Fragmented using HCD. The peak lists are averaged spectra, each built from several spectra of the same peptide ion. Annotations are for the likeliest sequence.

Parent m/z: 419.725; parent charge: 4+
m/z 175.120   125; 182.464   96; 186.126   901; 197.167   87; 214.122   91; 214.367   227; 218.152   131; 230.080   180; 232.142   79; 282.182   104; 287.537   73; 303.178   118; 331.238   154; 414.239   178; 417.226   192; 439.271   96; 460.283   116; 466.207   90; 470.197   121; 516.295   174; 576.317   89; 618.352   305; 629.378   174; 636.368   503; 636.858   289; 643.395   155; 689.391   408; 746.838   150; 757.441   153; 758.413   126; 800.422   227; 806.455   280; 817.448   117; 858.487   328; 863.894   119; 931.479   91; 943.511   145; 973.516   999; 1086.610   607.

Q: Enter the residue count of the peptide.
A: The peptide has 15 residues.

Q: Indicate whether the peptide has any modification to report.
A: Yes. To report: oxidation on M1.

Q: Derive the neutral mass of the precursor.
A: In daltons, 1674.871, from (m/z − 1.00728) × 4.

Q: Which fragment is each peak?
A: 973.516: y(9), 1086.610: y(10), 858.487: y(8), 417.226: y(4), 629.378: y(6), 516.295: y(5), 757.441: y(7), 175.120: y(1), 303.178: y(3), 232.142: y(2)

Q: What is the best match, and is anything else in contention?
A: M[Oxidation]ADKKLDTQLVNAGR
Posterior probability: 99%

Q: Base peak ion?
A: m/z 973.516 is labelled y(9), which refers to the last 9 residues (DTQLVNAGR), charge 1+.

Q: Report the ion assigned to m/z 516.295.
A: The signal at m/z 516.295 is annotated y(5): the last 5 residues (VNAGR), charge 1+.

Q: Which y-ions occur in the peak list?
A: y1, y2, y3, y4, y5, y6, y7, y8, y9 and y10.

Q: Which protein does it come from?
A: Cystathionine beta-lyase MetC (metC, P06721), residues 1 to 15.